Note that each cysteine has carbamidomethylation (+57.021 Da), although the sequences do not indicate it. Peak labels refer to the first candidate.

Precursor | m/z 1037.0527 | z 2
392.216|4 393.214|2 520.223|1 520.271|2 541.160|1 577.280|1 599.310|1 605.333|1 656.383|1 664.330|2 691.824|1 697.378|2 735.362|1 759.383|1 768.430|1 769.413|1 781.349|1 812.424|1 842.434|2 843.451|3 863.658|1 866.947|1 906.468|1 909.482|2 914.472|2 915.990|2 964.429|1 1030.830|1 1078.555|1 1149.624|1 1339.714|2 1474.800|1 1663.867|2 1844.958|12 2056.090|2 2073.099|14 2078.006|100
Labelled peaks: 392.216 (y3), 520.271 (y4), 599.310 (b7), 664.330 (y6), 735.362 (y7), 914.472 (b19-NH3++), 1474.800 (y14), 1663.867 (b18-H2O), 1844.958 (b19), 2073.099 (p)
Candidate peptides:
#1 GASINGVKPTAQTIASGQYPL - good
Modifications: none
Molecular formula: C91H149N25O30
Precursor mass error: +0.3 ppm
Share of listed intensity explained: 23%
Backbone bonds with an ion: 6 of 20
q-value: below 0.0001
Protein's organism: Caulobacter vibrioides
Peptide ends: one end was not made by the enzyme
Residues the ladder does not order: G1-V7, K8-I14, S16-G17, P20-L21

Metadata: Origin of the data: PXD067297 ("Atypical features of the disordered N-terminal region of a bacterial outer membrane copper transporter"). Sample species: Caulobacter vibrioides NA1000. Proteolytic enzyme: trypsin. The measurements were made on timsTOF Pro.